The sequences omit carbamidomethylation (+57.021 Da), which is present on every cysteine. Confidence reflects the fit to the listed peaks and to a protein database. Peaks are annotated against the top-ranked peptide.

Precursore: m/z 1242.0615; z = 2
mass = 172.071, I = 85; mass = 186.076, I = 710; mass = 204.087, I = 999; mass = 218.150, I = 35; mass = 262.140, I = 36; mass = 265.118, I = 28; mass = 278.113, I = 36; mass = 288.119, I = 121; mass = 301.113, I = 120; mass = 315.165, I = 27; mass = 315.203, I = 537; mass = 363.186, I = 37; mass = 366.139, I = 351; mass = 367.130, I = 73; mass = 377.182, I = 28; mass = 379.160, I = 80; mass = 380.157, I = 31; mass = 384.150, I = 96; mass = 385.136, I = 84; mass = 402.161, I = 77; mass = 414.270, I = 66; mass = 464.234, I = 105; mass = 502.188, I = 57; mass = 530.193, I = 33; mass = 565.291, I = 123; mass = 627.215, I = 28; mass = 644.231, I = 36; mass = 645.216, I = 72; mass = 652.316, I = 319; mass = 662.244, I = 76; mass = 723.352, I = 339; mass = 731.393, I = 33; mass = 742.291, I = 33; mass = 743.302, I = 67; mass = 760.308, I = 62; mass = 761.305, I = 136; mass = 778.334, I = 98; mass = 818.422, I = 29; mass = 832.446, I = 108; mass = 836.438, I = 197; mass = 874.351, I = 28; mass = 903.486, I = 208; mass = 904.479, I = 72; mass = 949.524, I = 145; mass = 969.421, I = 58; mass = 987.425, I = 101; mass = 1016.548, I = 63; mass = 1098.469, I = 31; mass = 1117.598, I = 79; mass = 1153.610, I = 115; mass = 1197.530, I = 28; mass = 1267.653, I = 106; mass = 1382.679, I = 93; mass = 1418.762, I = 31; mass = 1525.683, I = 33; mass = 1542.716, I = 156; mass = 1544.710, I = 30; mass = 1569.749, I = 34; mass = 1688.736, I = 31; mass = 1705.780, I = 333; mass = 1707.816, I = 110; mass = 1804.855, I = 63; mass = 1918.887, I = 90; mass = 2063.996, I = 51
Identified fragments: [(262.140, "y2+"), (363.186, "y3+"), (464.234, "y4+"), (565.291, "y5+"), (652.316, "y6+"), (723.352, "y7+"), (836.438, "y8+"), (949.524, "y9+"), (1153.610, "y11+"), (1267.653, "y12+"), (1382.679, "y13+"), (1542.716, "y14+"), (1705.780, "y15+"), (1804.855, "y16+"), (1918.887, "y17+"), (172.071, "b2+"), (301.113, "b3+"), (402.161, "b4+"), (778.334, "b7+"), (818.422, "y8-H2O+"), (1525.683, "y14-NH3+"), (1688.736, "y15-NH3+"), (384.150, "b4-H2O+"), (385.136, "b4-NH3+"), (662.244, "b6-NH3+"), (761.305, "b7-NH3+"), (265.118, "int(TY)"), (278.113, "int(YN)"), (288.119, "int(GET)"), (377.182, "int(YNV)"), (379.160, "int(TYN)")]
Candidates, best first:
#1 NGETYNVYCDNGFLLASTTTDK	99%
PTMs: only the fixed ones; Precursor mass error: +5.1 ppm; Share of listed intensity explained: 44%; Bond coverage: 18 of 21; Residues the ladder does not order: N1-G2, G12-F13, D21-K22

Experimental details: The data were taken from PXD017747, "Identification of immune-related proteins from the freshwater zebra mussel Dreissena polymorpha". Species sampled: Dreissena polymorpha. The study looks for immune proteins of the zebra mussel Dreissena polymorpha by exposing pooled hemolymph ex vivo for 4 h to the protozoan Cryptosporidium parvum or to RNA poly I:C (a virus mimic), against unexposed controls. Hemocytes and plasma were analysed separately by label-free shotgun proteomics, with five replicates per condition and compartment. The enzyme used for digestion was trypsin. MS instrument: Q Exactive HF.